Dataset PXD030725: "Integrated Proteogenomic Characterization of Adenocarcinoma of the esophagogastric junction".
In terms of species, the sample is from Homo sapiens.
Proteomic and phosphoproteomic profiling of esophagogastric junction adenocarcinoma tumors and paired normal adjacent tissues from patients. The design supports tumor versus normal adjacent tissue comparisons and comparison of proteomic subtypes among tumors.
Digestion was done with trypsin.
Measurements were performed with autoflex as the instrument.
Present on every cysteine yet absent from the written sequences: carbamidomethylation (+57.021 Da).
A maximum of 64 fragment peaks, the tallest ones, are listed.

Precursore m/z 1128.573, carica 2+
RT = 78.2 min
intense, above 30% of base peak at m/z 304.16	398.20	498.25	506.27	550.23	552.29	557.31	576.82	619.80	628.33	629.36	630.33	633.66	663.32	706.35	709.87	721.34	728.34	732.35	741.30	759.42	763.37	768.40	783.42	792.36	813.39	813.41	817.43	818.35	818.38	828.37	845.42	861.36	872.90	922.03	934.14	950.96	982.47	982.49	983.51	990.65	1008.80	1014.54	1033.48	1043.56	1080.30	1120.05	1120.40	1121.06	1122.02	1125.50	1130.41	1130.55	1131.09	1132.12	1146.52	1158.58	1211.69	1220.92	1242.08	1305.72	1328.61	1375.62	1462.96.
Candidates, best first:
1. LLEEFVNHIQELQIMDER (0.90)
Calculated monoisotopic mass: 2255.1256 Da | Share of listed intensity explained: 19% | Backbone bonds with an ion: 8 of 17 | Protein: Exocyst complex component 5 (EXOC5, O00471) | Species: Homo sapiens | Precursor neutral mass: 2255.131 Da | Order taken from the database: L1-E3, E4-V6, I9-Q10, E11-Q13, M15-D16, E17-R18
Ion assignments:
- 304.16: y2
- 550.23: y4
- 663.32: y5
- 1033.48: y8
- 706.35: y11++
- 763.37: y12++
- 950.96: y15++
- 845.42: b7
- 982.49: b8
- 1120.05: precursor-NH3++